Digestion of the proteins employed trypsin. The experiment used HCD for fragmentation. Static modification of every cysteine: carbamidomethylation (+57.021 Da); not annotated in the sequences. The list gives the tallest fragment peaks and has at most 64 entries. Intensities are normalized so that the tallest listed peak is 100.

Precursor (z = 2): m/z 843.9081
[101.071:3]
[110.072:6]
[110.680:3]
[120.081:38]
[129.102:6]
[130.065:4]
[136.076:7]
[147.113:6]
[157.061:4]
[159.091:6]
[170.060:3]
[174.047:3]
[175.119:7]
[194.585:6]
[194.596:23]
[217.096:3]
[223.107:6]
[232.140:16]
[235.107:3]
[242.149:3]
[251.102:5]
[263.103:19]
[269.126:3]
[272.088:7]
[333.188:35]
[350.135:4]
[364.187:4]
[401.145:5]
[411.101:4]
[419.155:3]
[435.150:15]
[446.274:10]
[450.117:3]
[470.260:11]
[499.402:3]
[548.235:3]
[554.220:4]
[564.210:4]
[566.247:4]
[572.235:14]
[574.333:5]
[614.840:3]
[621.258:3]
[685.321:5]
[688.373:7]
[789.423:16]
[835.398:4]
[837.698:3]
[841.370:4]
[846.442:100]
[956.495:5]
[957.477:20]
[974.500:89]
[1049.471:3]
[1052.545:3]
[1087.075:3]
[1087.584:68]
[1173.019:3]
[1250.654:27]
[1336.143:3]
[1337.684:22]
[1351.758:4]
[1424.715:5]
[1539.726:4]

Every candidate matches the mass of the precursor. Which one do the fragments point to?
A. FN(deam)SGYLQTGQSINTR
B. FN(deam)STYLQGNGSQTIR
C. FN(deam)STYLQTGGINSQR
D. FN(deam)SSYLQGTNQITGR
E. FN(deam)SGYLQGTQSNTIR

The answer is D, FN(deam)SSYLQGTNQITGR. b and y ions matched in the spectrum: 6 for A, 6 for B, 6 for C, 17 for D and 6 for E.

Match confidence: 0.99
Labelled peaks: 175.119 -> y(1) | 232.140 -> y(2) | 333.188 -> y(3) | 446.274 -> y(4) | 574.333 -> y(5) | 688.373 -> y(6) | 789.423 -> y(7) | 846.442 -> y(8) | 974.500 -> y(9) | 1087.584 -> y(10) | 1250.654 -> y(11) | 1337.684 -> y(12) | 1424.715 -> y(13) | 1539.726 -> y(14) | 263.103 -> b(2) | 350.135 -> b(3) | 841.370 -> b(7) | 956.495 -> y(9)-H2O | 957.477 -> y(9)-NH3 | 419.155 -> b(4)-H2O | 235.107 -> a(2) | 835.398 -> prec-NH3++ | 223.107 -> int SY-CO | 242.149 -> int LQ | 251.102 -> int SY | 364.187 -> int SYL | 101.071 -> imm Q | 120.081 -> imm F | 136.076 -> imm Y